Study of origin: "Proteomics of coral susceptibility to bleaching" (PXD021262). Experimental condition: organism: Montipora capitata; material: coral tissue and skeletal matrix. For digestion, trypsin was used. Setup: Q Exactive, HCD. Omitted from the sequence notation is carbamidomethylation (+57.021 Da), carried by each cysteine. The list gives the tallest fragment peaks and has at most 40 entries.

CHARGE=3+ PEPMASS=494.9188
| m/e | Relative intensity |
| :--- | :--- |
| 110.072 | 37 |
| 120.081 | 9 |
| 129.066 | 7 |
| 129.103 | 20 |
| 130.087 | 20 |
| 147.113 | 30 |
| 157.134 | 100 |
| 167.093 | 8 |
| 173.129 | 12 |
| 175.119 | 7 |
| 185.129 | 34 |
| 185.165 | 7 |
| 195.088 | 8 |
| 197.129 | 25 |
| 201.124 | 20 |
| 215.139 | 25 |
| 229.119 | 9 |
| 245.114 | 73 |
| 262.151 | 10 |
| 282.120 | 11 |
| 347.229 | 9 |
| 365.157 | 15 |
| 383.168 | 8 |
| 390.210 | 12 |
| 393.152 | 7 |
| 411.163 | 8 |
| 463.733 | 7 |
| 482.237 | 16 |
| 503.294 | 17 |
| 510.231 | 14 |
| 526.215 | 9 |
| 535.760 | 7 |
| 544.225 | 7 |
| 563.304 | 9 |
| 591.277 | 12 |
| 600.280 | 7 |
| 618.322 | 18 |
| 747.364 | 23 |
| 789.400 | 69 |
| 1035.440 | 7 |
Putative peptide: no reliable match